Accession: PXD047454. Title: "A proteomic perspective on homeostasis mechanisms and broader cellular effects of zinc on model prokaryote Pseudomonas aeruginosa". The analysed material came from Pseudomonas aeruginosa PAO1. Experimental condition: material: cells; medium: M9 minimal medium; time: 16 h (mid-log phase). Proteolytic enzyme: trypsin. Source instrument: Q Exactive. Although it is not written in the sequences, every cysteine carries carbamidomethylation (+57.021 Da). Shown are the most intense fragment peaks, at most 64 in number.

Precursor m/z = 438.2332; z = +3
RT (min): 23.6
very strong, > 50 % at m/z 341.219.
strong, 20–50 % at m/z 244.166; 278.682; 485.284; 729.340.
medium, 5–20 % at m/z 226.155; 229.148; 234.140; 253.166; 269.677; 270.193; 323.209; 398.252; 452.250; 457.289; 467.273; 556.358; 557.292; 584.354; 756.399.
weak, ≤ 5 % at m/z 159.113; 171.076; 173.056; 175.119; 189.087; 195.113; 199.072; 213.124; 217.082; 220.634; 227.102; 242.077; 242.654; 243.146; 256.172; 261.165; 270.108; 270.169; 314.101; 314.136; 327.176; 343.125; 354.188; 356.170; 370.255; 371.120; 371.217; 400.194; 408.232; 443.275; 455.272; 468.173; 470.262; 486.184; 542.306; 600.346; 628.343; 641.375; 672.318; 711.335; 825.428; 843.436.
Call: LRQSVGDSEPPK - 99%
Calculated monoisotopic mass: 1311.6783 Da | Mass error: -0.4 ppm | Bonds covered: 9 of 11 | Organism: Pseudomonas aeruginosa | Neutral mass: 1311.678 Da | Order not shown by the fragments: L1-R2, P11-K12
Matched peaks: 173.06 [int GD], 189.09 [int SE-CO], 195.11 [int PP], 199.07 [int SE-H2O], 217.08 [int SE], 226.16 [y2-H2O], 227.10 [int EP], 234.14 [b4-H2O^2], 243.15 [b4^2], 244.17 [y2], 253.17 [b2-NH3], 270.19 [b2], 314.14 [int SEP], 323.21 [y3-H2O], 341.22 [y3], 356.17 [y7-H2O^2], 370.26 [a3], 398.25 [b3], 452.25 [y4-H2O], 457.29 [a4], 467.27 [b4-H2O], 470.26 [y4], 485.28 [b4], 556.36 [a5], 557.29 [y5], 584.35 [b5], 641.38 [b6], 672.32 [y6], 711.34 [y7-H2O], 729.34 [y7], 756.40 [b7], 825.43 [b8-H2O], 843.44 [b8]